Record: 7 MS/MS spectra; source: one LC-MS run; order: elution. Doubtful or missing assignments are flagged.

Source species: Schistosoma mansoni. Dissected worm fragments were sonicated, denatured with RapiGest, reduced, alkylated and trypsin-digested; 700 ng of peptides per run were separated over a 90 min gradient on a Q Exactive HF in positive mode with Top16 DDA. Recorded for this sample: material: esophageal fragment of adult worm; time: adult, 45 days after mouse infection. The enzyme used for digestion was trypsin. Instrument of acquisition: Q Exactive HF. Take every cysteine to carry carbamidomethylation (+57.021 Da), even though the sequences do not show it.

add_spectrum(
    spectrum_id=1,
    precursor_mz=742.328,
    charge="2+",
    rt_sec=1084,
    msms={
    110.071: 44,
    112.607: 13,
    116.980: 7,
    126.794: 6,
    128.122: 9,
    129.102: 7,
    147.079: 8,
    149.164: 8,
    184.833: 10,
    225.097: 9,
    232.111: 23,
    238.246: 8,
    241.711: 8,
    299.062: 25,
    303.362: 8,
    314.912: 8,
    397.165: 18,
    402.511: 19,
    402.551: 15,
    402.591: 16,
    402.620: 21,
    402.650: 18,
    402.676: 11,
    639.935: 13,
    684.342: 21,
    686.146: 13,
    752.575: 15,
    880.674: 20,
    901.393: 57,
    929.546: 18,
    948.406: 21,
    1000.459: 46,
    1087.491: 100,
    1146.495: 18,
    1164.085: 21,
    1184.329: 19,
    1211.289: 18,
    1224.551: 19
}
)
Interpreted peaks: 684.342 is y6; 901.393 is y8; 1000.459 is y9; 1087.491 is y10; 1224.551 is y11; 397.165 is b3; 232.111 is a2; 225.097 is int(HS); 110.071 is imm. H
First choice: CVHSVGCPTSSHR - 0.90
Chemical formula: C58H94N22O20S2 | Calculated mass: 1482.6456 Da

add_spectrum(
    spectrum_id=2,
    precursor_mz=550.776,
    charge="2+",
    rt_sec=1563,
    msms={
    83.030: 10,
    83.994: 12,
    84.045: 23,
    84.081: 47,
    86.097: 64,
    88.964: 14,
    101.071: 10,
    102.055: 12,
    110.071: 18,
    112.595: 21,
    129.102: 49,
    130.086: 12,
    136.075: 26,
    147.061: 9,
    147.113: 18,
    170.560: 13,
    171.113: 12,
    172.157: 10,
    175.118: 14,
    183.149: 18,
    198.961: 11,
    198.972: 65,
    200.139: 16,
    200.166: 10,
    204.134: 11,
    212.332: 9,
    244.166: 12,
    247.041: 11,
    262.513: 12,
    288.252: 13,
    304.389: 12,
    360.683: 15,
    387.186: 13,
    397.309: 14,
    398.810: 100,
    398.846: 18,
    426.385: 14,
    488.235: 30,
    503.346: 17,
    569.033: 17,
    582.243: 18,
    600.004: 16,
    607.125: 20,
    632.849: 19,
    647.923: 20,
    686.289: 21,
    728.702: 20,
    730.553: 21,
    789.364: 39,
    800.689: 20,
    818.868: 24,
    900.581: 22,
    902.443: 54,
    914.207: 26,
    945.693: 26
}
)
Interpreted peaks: 147.113 is y1; 488.235 is y4; 789.364 is y7; 902.443 is y8; 129.102 is y1-H2O; 130.086 is y1-NH3; 171.113 is a2; 84.045 is imm. E-H2O; 84.081 is imm. K-NH3; 86.097 is imm. L/I; 102.055 is imm. E
First choice: TPIAETPEDK - 0.85
Chemical formula: C47H77N11O19 | Calculated mass: 1099.5397 Da

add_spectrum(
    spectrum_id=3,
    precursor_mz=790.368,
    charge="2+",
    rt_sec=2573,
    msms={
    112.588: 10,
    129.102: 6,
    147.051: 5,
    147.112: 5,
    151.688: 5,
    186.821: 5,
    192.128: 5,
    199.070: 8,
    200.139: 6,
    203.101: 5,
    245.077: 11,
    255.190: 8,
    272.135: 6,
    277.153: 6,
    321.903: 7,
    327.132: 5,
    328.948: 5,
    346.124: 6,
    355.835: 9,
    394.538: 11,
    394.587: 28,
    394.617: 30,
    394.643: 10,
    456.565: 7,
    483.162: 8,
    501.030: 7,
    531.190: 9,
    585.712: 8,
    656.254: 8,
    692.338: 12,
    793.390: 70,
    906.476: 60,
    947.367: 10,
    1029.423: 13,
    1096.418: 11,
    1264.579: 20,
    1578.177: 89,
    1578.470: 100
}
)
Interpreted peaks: 147.112 is y1; 692.338 is y6; 793.390 is y7; 906.476 is y8; 1264.579 is y11; 129.102 is y1-H2O; 199.070 is b2-H2O; 656.254 is b6-H2O; 346.124 is int(TDE)
First choice: ESVDNEITSTDELK - 0.90
Chemical formula: C64H106N16O30 | Calculated mass: 1578.7261 Da

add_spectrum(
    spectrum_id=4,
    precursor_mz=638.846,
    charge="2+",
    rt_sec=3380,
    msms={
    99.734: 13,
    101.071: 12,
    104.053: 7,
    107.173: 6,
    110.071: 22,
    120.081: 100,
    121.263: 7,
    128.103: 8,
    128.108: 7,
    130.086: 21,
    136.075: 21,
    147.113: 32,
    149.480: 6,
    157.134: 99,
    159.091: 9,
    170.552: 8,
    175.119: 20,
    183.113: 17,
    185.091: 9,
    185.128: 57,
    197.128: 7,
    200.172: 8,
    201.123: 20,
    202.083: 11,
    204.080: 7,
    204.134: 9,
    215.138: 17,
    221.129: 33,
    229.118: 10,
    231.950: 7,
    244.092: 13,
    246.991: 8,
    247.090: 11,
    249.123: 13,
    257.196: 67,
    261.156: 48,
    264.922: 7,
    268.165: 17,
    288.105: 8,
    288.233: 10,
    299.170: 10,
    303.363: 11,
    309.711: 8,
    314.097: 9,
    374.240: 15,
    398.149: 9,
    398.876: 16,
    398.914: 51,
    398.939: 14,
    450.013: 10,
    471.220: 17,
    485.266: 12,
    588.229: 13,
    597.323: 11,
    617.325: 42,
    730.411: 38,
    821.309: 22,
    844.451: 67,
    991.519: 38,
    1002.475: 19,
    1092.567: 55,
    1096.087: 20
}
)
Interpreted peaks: no assignments
First choice: unassigned

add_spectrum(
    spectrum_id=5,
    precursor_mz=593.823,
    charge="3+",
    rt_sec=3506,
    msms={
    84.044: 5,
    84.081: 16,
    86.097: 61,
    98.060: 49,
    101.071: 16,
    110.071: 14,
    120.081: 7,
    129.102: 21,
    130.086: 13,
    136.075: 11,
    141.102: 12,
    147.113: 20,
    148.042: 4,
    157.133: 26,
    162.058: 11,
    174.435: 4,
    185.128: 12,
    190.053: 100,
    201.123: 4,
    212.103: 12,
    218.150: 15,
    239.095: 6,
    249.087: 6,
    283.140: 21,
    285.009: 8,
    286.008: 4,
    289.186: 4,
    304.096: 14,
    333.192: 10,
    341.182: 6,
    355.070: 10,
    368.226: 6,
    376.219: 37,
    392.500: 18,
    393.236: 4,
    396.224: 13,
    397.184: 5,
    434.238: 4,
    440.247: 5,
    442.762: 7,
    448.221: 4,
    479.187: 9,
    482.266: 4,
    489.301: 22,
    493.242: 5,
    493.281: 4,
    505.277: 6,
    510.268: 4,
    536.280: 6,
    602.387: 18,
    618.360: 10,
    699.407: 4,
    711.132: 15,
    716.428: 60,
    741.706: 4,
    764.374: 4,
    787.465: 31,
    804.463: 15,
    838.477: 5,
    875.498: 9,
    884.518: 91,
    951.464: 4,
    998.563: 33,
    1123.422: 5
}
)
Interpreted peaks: no assignments
First choice: not identified
Some peaks fit a peptide that may have been co-isolated: ALQASVLATWK, 2+, precursor 594.34. Ions: 147.113 is y1; 185.128 is b2; 333.192 is y2; 434.238 is y3; 505.277 is y4; 618.360 is y5; 804.463 is y7; 875.498 is y8

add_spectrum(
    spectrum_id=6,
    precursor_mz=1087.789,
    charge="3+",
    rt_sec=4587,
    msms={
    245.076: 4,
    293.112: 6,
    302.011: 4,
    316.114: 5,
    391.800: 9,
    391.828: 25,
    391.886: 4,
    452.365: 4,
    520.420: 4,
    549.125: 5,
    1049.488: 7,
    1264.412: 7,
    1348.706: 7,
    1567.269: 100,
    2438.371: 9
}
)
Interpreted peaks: no assignments
First choice: no peptide assigned

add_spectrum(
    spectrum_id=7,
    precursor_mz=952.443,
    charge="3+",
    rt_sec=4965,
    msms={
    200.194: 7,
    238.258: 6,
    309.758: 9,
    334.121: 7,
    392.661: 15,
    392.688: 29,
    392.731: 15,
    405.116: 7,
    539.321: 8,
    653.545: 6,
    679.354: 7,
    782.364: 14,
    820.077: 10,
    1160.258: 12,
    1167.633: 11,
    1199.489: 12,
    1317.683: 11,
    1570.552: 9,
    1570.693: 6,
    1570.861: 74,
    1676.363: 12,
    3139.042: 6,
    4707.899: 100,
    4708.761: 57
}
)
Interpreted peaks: no assignments
First choice: not identified